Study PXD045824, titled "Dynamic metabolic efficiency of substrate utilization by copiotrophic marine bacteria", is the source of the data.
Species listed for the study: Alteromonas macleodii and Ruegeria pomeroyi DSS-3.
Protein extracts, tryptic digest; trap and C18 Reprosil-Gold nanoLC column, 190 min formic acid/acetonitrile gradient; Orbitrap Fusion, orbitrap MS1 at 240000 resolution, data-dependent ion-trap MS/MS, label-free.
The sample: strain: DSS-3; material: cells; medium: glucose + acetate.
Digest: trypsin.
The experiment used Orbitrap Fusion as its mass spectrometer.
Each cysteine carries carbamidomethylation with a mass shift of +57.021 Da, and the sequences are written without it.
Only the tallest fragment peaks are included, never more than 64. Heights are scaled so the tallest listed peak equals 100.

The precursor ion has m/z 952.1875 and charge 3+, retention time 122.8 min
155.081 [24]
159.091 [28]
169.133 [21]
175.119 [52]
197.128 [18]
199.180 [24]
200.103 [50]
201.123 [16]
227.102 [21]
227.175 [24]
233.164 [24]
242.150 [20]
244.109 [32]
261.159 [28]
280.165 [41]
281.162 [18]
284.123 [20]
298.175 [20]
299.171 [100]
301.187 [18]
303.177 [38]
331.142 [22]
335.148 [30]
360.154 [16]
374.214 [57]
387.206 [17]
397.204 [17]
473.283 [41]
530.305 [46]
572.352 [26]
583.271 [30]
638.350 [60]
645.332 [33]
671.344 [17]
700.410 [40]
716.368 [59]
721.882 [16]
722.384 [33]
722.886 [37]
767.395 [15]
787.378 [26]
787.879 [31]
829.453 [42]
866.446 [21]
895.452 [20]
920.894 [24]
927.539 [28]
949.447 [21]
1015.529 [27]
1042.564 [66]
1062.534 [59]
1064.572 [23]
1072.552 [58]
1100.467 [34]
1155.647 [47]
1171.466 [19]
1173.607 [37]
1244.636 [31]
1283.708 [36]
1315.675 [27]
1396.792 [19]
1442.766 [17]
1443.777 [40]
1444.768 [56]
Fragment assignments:
  175.12 y1 +R
  303.18 y2 +Q
  374.21 y3 +A
  473.28 y4 +V
  572.35 y5 +V
  700.41 y6 +Q
  927.54 y8 +NL
  1042.56 y9 +D
  1155.65 y10 +L
  1283.71 y11 +Q
  1396.79 y12 +L
  261.16 b2 +LF
  949.45 b8
  1062.53 b9 +I
  671.34 b12-H2O(2+)
  233.16 a2
  280.17 int(PVT-H2O)
  298.18 int(PVT)
  299.17 int(VAQ)
Proposed sequence: LFMEDGKQIPVTVLQLDNLQVVAQR
Match confidence: 0.99
Mods: none | Calculated monoisotopic mass: 2853.5422 Da | Precursor mass error: -0.6 ppm | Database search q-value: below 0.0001 | Residues whose order the peaks leave open: L1-F2, M3-Q8, P10-V13, N18-L19